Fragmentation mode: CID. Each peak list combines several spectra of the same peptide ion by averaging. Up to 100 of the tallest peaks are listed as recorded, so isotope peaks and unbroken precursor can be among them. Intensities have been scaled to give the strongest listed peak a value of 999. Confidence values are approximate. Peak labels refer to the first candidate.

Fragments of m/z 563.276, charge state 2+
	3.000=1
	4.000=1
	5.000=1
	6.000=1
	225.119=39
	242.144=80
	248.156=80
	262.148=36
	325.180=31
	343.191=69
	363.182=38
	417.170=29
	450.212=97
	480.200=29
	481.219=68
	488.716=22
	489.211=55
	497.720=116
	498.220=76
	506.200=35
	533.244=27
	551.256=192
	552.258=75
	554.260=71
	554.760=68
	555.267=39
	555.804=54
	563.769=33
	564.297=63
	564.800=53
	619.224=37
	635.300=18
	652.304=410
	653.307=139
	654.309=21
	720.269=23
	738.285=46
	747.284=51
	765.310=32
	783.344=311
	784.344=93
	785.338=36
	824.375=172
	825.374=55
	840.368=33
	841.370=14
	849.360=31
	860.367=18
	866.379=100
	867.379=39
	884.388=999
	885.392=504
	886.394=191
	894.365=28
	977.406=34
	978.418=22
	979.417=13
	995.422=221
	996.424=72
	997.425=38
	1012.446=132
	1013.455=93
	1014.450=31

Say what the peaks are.
- 248.16: y2
- 363.18: y3
- 450.21: y4
- 551.26: y5
- 652.30: y6
- 783.34: y7
- 884.39: y8
- 1012.45: y9
- 242.14: b2
- 343.19: b3
- 533.24: y5-H2O
- 866.38: y8-H2O
- 995.42: y9-NH3
- 497.72: y9-H2O 2+
- 225.12: b2-NH3
- 325.18: b3-H2O
- 860.37: b8-H2O
- 554.26: prec-H2O 2+
- 498.22: y9-H2O 2+ M+1
- 552.26: y5 M+1
- 554.76: prec-H2O 2+ M+1
- 555.27: prec-H2O 2+ M+2
- 653.31: y6 M+1
- 654.31: y6 M+2
- 784.34: y7 M+1
- 785.34: y7 M+2
- 867.38: y8-H2O M+1
- 885.39: y8 M+1
- 886.39: y8 M+2
- 996.42: y9-NH3 M+1
- 997.43: y9-NH3 M+2
- 1013.46: y9 M+1
- 1014.45: y9 M+2

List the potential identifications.
IQTMTTSDTK, 99%

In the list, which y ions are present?
y2, y3, y4, y5, y6, y7, y8 and y9.

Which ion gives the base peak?
m/z 884.388 is identified as y8, representing the last 8 residues (TMTTSDTK), charge 1+.